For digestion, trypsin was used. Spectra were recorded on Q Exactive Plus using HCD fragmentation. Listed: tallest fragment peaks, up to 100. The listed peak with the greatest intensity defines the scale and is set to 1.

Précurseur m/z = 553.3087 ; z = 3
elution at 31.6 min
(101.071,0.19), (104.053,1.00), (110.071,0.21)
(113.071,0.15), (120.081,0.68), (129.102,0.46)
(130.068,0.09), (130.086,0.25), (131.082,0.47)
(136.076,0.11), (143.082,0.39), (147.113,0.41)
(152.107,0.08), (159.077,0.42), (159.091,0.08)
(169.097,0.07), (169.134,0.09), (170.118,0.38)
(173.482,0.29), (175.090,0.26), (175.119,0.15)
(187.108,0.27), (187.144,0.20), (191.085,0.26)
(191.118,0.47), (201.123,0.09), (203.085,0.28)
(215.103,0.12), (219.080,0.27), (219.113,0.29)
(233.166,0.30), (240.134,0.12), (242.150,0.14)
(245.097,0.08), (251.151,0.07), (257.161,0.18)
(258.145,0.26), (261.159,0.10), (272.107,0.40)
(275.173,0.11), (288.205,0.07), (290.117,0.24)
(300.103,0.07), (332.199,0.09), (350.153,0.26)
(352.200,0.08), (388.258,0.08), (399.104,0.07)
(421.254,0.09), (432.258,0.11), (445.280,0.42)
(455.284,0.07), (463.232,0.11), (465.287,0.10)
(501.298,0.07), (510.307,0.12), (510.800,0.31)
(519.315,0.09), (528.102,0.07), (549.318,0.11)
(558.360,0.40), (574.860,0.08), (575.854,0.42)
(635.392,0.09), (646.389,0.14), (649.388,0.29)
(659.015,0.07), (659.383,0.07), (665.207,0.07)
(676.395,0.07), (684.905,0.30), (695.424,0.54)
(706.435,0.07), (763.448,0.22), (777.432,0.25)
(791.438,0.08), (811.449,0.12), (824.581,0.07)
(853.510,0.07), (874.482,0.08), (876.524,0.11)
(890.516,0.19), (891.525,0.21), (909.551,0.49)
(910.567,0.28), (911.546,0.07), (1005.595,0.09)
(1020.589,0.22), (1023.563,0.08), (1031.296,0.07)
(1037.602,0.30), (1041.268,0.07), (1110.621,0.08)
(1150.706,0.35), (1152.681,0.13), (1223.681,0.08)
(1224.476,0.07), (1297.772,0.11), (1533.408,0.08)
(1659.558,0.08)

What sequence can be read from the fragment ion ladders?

Precursor m/z 553.3087, charge 3+, neutral mass 1656.904 Da.

y ions, from the C-terminus, starting at water plus a proton (19.018):
y1 147.113: +128.095 = K
y2 275.173: +128.060 = Q
y3 388.258: +113.085 = L/I
y4 445.280: +57.022 = G
y5 558.360: +113.080 = L/I
y6 695.424: +137.064 = H
y? 909.551: +214.127 = maybe L/I + T; order not shown
y? 1037.602: +128.051 = Q
y? 1150.706: +113.104 = L/I
y? 1297.772: +147.066 = F
The last y ion falls 360.14 short of MH+, which corresponds to a stretch of undetermined residues

b series, reading in from the N-terminus, initial value a proton (1.007):
b2 159.077: +158.070 = maybe A + S, or G + T; order not shown
b3 290.117: +131.040 = M

Given the precursor mass, the b ion at 290.117 and the y ion at 1297.772 break bonds that are 71.03 apart: A

Partial sequence: {158.070}MAFLQ{214.127}HLGLQK. Leu and Ile weigh the same, so both are written L.

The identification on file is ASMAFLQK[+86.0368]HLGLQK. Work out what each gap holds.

Gap 158.070 -> AS (158.069)
Gap 214.127 -> K[+86.0368] (214.132)
Total: 1656.902 Da calculated, 1656.904 Da from the precursor.

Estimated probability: 90%
Annotated peaks: 101.071 imm. Q; 104.053 imm. M; 110.071 imm. H; 120.081 imm. F; 129.102 y1-18; 130.086 y1-17; 131.082 a2; 147.113 y1; 159.077 b2; 175.090 MA-28 internal; 191.085 SM-28 internal; 191.118 AF-28 internal; 203.085 MA internal; 219.080 SM internal; 219.113 AF internal; 233.166 FL-28 internal; 242.150 LQ internal; 251.151 HL internal; 257.161 y2-18; 258.145 y2-17; 261.159 FL internal; 272.107 b3-18; 275.173 y2; 290.117 b3; 332.199 AFL internal; 350.153 MAF internal; 352.200 K[+86.0368]H internal; 388.258 y3; 421.254 HLGL internal; 445.280 y4; 455.284 y7^2; 465.287 K[+86.0368]HL internal; 510.800 y8-17^2; 519.315 y8^2; 558.360 y5; 575.854 y9^2; 649.388 y10^2; 676.395 y11-17^2; 684.905 y11^2; 695.424 y6; 909.551 y7; 1020.589 y8-17; 1037.602 y8; 1150.706 y9; 1297.772 y10